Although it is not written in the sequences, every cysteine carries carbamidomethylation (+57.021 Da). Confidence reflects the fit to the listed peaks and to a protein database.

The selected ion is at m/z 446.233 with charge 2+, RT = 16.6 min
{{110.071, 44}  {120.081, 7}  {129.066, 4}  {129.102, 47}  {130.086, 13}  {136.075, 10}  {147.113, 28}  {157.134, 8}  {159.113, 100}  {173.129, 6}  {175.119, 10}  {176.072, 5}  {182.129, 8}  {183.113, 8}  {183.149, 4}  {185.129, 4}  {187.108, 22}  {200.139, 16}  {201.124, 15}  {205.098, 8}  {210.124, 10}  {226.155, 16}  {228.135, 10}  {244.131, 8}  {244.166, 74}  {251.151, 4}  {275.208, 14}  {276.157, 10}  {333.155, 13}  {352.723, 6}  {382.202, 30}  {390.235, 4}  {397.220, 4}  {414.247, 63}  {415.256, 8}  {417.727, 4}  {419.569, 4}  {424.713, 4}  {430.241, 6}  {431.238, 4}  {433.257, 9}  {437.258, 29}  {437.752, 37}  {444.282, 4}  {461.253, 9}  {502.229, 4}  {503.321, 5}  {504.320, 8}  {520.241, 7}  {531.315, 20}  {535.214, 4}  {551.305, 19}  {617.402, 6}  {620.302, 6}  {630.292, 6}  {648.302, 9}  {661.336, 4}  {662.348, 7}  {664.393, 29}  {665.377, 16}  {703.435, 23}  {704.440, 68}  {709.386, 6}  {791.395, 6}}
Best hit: GAS(-h2o)YSSIPK (confidence 0.85)
Mods: dehydration on S3; Elemental formula: C40H62N10O13; Theoretical neutral mass: 890.4498 Da; Bonds covered: 7 of 8; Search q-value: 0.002; Protein: Filamin-C (Flnc, Q8VHX6)
Peak annotations: 147.11 y(1), 244.17 y(2), 444.28 y(4), 531.32 y(5), 382.20 y(7)++, 417.73 y(8)++, 129.07 b(2), 535.21 b(6), 648.30 b(7), 129.10 y(1)-H2O, 130.09 y(1)-NH3, 226.16 y(2)-H2O, 630.29 b(7)-H2O, 620.30 a(7), 136.08 Y immonium

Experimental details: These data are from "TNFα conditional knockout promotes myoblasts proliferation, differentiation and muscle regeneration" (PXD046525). Sample: Mus musculus. Cleavage enzyme: trypsin. Run on Orbitrap Exploris 480, fragmented with HCD.